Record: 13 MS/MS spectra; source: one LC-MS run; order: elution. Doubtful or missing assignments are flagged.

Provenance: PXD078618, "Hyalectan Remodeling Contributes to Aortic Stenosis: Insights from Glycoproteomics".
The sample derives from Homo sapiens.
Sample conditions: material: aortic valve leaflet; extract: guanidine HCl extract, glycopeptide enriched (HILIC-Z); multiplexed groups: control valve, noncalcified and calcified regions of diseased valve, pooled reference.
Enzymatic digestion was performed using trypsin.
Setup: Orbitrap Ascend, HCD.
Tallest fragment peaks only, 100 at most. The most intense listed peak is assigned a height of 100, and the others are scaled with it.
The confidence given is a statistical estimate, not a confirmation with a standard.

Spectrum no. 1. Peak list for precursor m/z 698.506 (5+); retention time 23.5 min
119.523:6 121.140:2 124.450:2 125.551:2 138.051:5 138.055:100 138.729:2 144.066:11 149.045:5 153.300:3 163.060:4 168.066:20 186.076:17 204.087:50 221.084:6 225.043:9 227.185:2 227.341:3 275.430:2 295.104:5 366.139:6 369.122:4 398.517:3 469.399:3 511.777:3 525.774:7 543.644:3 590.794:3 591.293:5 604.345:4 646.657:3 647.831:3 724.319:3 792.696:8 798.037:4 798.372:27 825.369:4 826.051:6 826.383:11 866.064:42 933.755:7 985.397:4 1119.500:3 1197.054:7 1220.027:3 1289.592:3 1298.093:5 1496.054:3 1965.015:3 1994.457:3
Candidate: (tmtpro)-RHEEGHMLN(HexNAc3Hex3)C(cam)TC(cam)FGQGR (high, 90%)
Theoretical neutral mass: 3487.4874 Da; Explained intensity: 72%; Protein match: Fibronectin (FN1, P02751); Protein's organism: Homo sapiens; Order not shown by the fragments: R1-H6, C12-R17
Assigned peaks:
138.055,HexNAc fragment
144.066,HexNAc fragment
168.066,HexNAc-2H2O
186.076,HexNAc-H2O
204.087,HexNAc
366.139,HexHexNAc
525.774,b(6)^2
591.293,b(7)^2
647.831,b(8)^2
724.319,y(6)
798.372,Y0^3
825.369,y(7)
826.383,b(11)-H2O^2
866.064,Y1^3
933.755,Y2^3
985.397,y(8)
1197.054,Y0^2

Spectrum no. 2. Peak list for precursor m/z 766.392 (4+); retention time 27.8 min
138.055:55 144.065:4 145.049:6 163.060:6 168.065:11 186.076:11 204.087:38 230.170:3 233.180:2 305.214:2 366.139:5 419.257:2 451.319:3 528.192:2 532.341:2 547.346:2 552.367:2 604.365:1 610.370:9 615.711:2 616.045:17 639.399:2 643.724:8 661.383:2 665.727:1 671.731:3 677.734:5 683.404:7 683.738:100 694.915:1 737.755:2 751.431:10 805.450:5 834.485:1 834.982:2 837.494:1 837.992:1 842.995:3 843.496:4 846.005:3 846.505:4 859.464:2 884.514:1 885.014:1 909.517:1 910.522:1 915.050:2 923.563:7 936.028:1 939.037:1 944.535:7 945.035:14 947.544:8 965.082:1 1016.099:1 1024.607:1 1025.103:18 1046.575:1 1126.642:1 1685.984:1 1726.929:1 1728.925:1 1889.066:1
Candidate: (tmtpro)-NLEK(tmtpro)N(HexNAc2Hex5)STK(tmtpro) (high, 90%)
Theoretical neutral mass: 3061.5370 Da; Explained intensity: 71%; Protein match: Prosaposin (PSAP, P07602); Protein's organism: Homo sapiens; Order not shown by the fragments: none
Assigned peaks:
138.055,HexNAc fragment
144.065,HexNAc fragment
168.065,HexNAc-2H2O
186.076,HexNAc-H2O
204.087,HexNAc
305.214,whole tag
366.139,HexHexNAc
419.257,b(1)
451.319,y(1)
528.192,Hex2HexNAc
532.341,b(2)
547.346,b(4)^2
552.367,y(2)
604.365,b(5)^2
616.045,Y0^3
639.399,y(3)
661.383,b(3)
683.738,Y1^3
751.431,Y2^3
805.450,Y3^3
859.464,Y4^3
923.563,Y0^2
1025.103,Y1^2
1126.642,Y2^2

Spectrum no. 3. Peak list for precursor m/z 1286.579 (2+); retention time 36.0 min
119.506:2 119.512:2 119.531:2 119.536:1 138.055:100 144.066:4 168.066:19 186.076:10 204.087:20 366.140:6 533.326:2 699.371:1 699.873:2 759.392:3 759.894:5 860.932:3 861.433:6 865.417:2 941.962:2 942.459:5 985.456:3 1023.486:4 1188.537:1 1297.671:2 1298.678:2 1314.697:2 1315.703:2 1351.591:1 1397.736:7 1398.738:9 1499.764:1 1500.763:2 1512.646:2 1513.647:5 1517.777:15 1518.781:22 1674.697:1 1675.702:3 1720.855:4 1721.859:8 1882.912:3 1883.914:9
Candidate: none found

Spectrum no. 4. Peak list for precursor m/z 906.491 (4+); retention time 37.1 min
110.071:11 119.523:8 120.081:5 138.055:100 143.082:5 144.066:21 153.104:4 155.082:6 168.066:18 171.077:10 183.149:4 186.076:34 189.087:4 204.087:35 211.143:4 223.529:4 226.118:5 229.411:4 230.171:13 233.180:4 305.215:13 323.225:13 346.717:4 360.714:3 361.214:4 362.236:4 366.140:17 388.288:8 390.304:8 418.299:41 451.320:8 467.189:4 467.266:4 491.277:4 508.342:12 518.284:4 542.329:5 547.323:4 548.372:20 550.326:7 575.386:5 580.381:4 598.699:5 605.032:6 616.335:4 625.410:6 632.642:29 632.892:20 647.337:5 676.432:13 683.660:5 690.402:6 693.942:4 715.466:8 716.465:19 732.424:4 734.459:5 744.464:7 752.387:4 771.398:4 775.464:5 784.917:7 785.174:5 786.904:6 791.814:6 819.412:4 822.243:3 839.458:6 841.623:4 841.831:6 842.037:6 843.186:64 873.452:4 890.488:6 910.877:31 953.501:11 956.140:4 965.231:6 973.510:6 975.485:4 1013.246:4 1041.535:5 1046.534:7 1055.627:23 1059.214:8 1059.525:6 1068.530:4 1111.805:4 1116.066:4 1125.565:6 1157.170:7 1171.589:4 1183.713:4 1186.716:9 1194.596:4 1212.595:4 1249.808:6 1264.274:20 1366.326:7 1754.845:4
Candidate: (tmtpro)-IPLSPEVTHTK(tmtpro)PAPK(tmtpro) with O-linked sugar of composition HexNAc3Hex3 (+1095.397 Da); the site is not settled (high, 90%)
Assigned peaks:
110.071,imm H
138.055,HexNAc fragment
144.066,HexNAc fragment
168.066,HexNAc-2H2O
183.149,int. PL-CO
186.076,HexNAc-H2O
204.087,HexNAc
211.143,int. PL
305.215,whole tag
366.140,HexHexNAc
390.304,a(1)
418.299,b(1)
451.320,y(1)
548.372,y(2)
605.032,y(11)^3
625.410,y(6)^2
632.642,Y0^4
632.892,Y0^4 isotope
690.402,b(10)^2
693.942,y(7)^2
715.466,b(4)
716.465,y(4)
744.464,y(8)^2
843.186,Y0^3
910.877,Y1^3
1055.627,y(14)^2
1249.808,y(6)
1264.274,Y0^2

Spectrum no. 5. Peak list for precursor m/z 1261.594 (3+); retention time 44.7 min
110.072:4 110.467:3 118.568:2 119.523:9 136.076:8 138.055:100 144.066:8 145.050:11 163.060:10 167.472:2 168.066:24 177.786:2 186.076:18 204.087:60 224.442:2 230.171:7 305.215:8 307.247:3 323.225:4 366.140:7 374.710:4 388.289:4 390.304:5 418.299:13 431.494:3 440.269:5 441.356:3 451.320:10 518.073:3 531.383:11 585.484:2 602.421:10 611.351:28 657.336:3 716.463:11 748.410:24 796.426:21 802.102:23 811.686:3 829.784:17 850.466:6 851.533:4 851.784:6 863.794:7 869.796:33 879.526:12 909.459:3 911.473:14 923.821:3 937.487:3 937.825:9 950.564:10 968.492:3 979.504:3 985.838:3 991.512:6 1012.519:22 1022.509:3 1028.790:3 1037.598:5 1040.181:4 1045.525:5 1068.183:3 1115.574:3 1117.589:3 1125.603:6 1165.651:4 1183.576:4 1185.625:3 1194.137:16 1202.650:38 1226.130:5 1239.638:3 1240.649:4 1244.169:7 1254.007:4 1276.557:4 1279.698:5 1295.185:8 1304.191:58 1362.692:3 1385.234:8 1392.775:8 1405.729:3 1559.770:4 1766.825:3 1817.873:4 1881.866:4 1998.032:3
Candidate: (tmtpro)-LLANYASQN(HexNAc2Hex6)ITYHC(cam)K(tmtpro) (high, 90%)
Theoretical neutral mass: 3781.7623 Da; Explained intensity: 72%; Protein match: Collagen alpha-2(I) chain (COL1A2, P08123); Protein's organism: Homo sapiens; Order not shown by the fragments: none
Assigned peaks:
110.072,imm H
136.076,imm Y
138.055,HexNAc fragment
144.066,HexNAc fragment
168.066,HexNAc-2H2O
186.076,HexNAc-H2O
204.087,HexNAc
305.215,whole tag
366.140,HexHexNAc
374.710,y(3)^2
390.304,a(1)
418.299,b(1)
451.320,y(1)
531.383,b(2)
602.421,b(3)
611.351,y(2)
716.463,b(4)
748.410,y(3)
802.102,Y0^3
851.533,a(5)
869.796,Y1^3
879.526,b(5)
911.473,y(4)
937.487,Y2^3
937.825,Y2^3 isotope
950.564,b(6)
968.492,b(14)-H2O^2
991.512,Y3^3
1012.519,y(5)
1037.598,b(7)
1045.525,Y4^3
1125.603,y(6)
1165.651,b(8)
1202.650,Y0^2
1239.638,y(7)
1240.649,y(7) isotope
1279.698,b(9)
1304.191,Y1^2
1392.775,b(10)
1405.729,Y2^2

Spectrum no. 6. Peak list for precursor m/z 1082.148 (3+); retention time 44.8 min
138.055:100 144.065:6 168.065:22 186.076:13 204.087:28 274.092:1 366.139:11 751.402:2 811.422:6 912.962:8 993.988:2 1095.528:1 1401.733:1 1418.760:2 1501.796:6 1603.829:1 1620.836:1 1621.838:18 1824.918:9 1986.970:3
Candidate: not identified

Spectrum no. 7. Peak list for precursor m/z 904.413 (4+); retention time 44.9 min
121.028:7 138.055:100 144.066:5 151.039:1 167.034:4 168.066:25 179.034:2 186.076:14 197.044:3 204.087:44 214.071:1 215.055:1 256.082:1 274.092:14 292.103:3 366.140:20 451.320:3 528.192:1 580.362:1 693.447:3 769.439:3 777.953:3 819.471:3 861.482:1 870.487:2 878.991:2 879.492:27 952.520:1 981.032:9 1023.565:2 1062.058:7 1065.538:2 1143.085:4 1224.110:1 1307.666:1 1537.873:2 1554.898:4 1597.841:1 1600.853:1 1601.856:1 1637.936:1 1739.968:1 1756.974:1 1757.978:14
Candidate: (tmtpro)-N(HexNAc4Hex5Fuc1NeuAc1)ISQDLEK(tmtpro) (high, 90%)
Theoretical neutral mass: 3613.6260 Da; Explained intensity: 88%; Protein match: Laminin subunit gamma-1 (LAMC1, P11047); Protein's organism: Homo sapiens; Order not shown by the fragments: N1-I2, S3-D5
Assigned peaks:
138.055,HexNAc fragment
144.066,HexNAc fragment
168.066,HexNAc-2H2O
186.076,HexNAc-H2O
204.087,HexNAc
274.092,NeuAc-H2O
292.103,NeuAc
366.140,HexHexNAc
451.320,y(1)
528.192,Hex2HexNAc
580.362,y(2)
693.447,y(3)
777.953,Y0^2
879.492,Y1^2
952.520,Y1+Fuc^2
981.032,Y2^2
1023.565,y(6)
1062.058,Y3^2
1143.085,Y4^2
1224.110,Y5^2
1554.898,Y0
1757.978,Y1

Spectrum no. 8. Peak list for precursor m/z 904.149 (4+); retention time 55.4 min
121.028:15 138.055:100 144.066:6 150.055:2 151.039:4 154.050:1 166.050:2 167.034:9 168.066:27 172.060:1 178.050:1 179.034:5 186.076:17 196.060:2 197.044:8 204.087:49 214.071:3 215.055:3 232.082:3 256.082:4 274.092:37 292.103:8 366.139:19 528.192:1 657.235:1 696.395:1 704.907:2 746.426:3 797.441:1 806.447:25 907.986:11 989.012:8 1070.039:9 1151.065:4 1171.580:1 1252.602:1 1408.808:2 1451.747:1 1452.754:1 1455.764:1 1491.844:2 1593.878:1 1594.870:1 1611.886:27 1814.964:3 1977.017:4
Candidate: not identified

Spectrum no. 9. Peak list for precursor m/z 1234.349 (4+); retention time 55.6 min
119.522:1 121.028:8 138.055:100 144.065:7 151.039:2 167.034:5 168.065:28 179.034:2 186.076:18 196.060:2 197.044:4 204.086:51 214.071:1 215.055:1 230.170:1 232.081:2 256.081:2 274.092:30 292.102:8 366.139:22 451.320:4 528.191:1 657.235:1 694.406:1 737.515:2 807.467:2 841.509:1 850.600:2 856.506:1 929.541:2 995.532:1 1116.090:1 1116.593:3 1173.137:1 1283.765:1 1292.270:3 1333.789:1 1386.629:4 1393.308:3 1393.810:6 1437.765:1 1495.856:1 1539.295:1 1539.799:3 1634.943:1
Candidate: no confident match

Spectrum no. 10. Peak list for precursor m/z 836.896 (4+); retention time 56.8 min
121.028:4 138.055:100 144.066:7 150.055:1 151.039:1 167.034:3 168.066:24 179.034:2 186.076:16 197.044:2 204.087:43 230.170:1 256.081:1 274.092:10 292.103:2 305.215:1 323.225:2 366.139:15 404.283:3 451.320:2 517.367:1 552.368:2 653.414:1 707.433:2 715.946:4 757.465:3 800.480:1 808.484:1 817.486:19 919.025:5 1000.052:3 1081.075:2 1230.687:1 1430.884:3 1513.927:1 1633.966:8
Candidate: (tmtpro)-VLN(HexNAc4Hex5NeuAc1)FTTK(tmtpro) (high, 90%)
Theoretical neutral mass: 3343.5560 Da; Explained intensity: 91%; Protein match: Complement component C6 (C6, P13671); Protein's organism: Homo sapiens; Order not shown by the fragments: none
Assigned peaks:
138.055,HexNAc fragment
144.066,HexNAc fragment
168.066,HexNAc-2H2O
186.076,HexNAc-H2O
204.087,HexNAc
274.092,NeuAc-H2O
292.103,NeuAc
305.215,whole tag
366.139,HexHexNAc
404.283,b(1)
451.320,y(1)
517.367,b(2)
552.368,y(2)
653.414,y(3)
715.946,Y0^2
800.480,y(4)
817.486,Y1^2
919.025,Y2^2
1000.052,Y3^2
1081.075,Y4^2
1430.884,Y0
1633.966,Y1

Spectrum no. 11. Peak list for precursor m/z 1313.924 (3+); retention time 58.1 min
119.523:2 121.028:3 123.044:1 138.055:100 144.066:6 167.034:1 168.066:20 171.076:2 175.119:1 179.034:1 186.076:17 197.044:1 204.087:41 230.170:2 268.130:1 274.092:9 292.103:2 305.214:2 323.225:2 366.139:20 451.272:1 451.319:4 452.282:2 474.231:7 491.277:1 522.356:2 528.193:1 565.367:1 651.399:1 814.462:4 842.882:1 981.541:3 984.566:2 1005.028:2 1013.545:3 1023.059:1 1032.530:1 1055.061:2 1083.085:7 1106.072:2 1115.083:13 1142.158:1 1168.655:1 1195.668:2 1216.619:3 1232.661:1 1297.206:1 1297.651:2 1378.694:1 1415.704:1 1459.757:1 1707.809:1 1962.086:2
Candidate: (tmtpro)-FLN(HexNAc4Hex5NeuAc1)DTM(ox)AVYEAK(tmtpro) (high, 90%)
Theoretical neutral mass: 3938.7508 Da; Explained intensity: 82%; Protein match: Kallistatin (SERPINA4, P29622); Protein's organism: Homo sapiens; Order not shown by the fragments: N3-D4, T5-M6, A7-V8
Assigned peaks:
138.055,HexNAc fragment
144.066,HexNAc fragment
168.066,HexNAc-2H2O
186.076,HexNAc-H2O
204.087,HexNAc
274.092,NeuAc-H2O
292.103,NeuAc
305.214,whole tag
366.139,HexHexNAc
451.319,y(1)
452.282,b(1)
522.356,y(2)
528.193,Hex2HexNAc
565.367,b(2)
651.399,y(3)
814.462,y(4)
984.566,y(6)
1013.545,Y0^2
1115.083,Y1^2
1168.655,y(8)-CH4SO
1216.619,Y2^2
1232.661,y(8)
1297.651,Y3^2

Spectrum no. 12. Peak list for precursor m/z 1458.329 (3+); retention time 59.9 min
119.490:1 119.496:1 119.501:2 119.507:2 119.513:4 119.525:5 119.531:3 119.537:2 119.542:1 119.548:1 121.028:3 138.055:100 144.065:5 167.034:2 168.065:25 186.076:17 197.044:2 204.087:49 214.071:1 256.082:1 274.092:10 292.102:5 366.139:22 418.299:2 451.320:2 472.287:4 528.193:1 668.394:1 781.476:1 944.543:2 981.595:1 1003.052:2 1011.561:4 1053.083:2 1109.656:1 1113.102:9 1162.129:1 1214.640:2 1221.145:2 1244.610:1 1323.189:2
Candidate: (tmtpro)-ITYSIVQTNC(cam)SK(tmtpro) with an N-glycan of about 2351 Da, composition not settled (high, 90%)
Assigned peaks:
138.055,HexNAc fragment
144.065,HexNAc fragment
168.065,HexNAc-2H2O
186.076,HexNAc-H2O
204.087,HexNAc
274.092,NeuAc-H2O
292.102,NeuAc
366.139,HexHexNAc
418.299,b(1)
451.320,y(1)
528.193,Hex2HexNAc
981.595,b(6)
1011.561,Y0^2
1109.656,b(7)
1113.102,Y1^2
1214.640,Y2^2

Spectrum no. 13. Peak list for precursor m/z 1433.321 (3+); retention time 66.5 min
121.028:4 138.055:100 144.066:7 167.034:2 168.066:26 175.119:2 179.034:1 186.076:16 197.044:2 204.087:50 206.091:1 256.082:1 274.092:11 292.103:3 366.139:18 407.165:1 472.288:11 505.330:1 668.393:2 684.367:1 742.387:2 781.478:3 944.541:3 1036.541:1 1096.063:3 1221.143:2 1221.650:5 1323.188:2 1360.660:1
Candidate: no reliable match